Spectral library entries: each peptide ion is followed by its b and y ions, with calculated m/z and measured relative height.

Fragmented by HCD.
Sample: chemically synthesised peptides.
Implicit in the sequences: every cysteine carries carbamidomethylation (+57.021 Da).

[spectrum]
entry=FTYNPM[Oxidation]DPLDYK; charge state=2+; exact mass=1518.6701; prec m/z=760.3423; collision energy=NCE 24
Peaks
147.113 : 6 y1
249.123 : 22 b2
310.176 : 24 y2
412.187 : 5 b3
425.203 : 7 y3
497.731 : 36 y8++
526.230 : 25 b4
554.753 : 11 y9++
635.340 : 28 y5
636.284 : 15 y10++
686.808 : 3 y11++
750.367 : 7 y6
770.318 : 2 b6
885.345 : 7 b7
897.402 : 3 y7
994.455 : 100 y8
1095.482 : 2 b9
1108.498 : 25 y9
1210.509 : 6 b10
1271.561 : 16 y10
1372.609 : 1 y11
1373.572 : 2 b11

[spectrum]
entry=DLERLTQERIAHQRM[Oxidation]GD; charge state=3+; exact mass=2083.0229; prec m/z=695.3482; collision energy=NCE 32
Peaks
571.302 : 100 b9++
663.362 : 50 b11++
731.892 : 50 b12++

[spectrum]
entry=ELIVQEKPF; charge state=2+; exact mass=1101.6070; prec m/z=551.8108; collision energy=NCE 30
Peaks
166.086 : 100 y1
243.134 : 95 b2
263.139 : 85 y2
324.671 : 4 y5++
356.218 : 29 b3
374.205 : 15 y6++
391.234 : 18 y3
430.747 : 6 y7++
455.286 : 4 b4
520.277 : 29 y4
648.335 : 60 y5
712.388 : 8 b6
747.404 : 68 y6
860.488 : 31 y7

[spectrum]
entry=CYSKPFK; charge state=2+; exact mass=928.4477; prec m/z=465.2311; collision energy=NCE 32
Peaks
147.113 : 37 y1
294.181 : 17 y2
303.684 : 1 y5++
324.101 : 10 b2
385.216 : 5 y6++
391.234 : 100 y3
392.178 : 1 b6++
411.133 : 11 b3
519.329 : 7 y4
539.228 : 3 b4
606.361 : 55 y5
769.424 : 18 y6
783.349 : 1 b6

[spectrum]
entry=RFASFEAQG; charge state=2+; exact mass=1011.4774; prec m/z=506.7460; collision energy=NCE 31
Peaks
204.098 : 15 y2
275.135 : 5 y3
304.177 : 2 b2
305.161 : 2 b5++
369.682 : 12 b6++
375.214 : 4 b3
405.201 : 7 b7++
462.246 : 13 b4
609.314 : 35 b5
738.357 : 100 b6
809.394 : 42 b7

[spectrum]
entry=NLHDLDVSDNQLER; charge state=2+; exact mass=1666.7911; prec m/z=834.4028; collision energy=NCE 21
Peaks
365.193 : 12 b3
720.839 : 100 y12++
807.400 : 12 b7
861.406 : 25 y7
1075.501 : 12 y9
1303.612 : 12 y11

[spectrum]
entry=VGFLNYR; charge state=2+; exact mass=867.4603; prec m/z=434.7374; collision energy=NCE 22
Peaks
157.097 : 22 b2
175.119 : 3 y1
304.166 : 17 b3
338.182 : 5 y2
356.692 : 38 y5++
385.203 : 3 y6++
417.250 : 3 b4
452.225 : 41 y3
565.309 : 48 y4
712.378 : 44 y5
769.399 : 100 y6

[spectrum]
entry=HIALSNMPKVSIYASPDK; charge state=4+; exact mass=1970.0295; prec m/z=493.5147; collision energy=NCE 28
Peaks
147.113 : 43 y1
180.100 : 4 y3++
223.616 : 5 y4++
251.150 : 40 b2
261.655 : 4 b5++
262.140 : 6 y2
322.187 : 15 b3
340.666 : 22 y6++
359.193 : 87 y3
435.271 : 20 b4
446.225 : 74 y4
517.262 : 100 y5
522.303 : 12 b5
538.289 : 5 b15+++
546.305 : 21 b10++
554.306 : 6 y10++
589.821 : 45 b11++
602.832 : 20 y11++
636.346 : 35 b6
646.363 : 21 b12++
680.325 : 60 y6
767.387 : 73 b7
864.440 : 5 b8
979.509 : 5 y9